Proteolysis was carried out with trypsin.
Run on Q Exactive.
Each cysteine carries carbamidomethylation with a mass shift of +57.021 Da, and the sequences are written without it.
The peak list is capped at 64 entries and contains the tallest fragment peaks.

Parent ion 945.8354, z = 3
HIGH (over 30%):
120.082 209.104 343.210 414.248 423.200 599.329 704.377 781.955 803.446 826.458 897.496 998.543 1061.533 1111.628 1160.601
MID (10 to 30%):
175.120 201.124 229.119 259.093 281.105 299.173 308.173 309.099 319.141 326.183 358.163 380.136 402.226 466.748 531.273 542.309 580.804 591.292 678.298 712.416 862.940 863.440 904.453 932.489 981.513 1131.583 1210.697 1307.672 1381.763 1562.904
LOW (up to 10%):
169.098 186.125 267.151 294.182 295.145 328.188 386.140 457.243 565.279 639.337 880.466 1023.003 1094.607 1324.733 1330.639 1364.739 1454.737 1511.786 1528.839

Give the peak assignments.
120.082 → imm. F
169.098 → int(PA)
175.120 → y_1
201.124 → int(VE-CO)
209.104 → b_2
229.119 → int(VE)
259.093 → int(EE)
267.151 → int(FF-CO)
295.145 → int(FF)
299.173 → int(ANL)
308.173 → b_3
319.141 → int(FGN)
326.183 → y_3-NH3
343.210 → y_3
358.163 → int(VEE)
402.226 → b_8^2
414.248 → y_4
423.200 → b_4
466.748 → b_9^2
531.273 → b_10^2
542.309 → y_5
580.804 → b_11^2
591.292 → b_6
599.329 → y_6
639.337 → int(PALVEE)
704.377 → b_7
712.416 → y_7
803.446 → b_8
826.458 → y_8
862.940 → b_16^2
863.440 → b_16^2+i
880.466 → y_9-NH3
897.496 → y_9
932.489 → b_9
981.513 → y_10-NH3
998.543 → y_10
1061.533 → b_10
1094.607 → y_11-NH3
1111.628 → y_11
1160.601 → b_11
1210.697 → y_12
1307.672 → b_12
1324.733 → y_13
1364.739 → y_14-NH3
1381.763 → y_14
1454.737 → b_13
1528.839 → y_15

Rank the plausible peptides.
AHVDPALVEEVFFGNVLTANLGQAPAR [confident]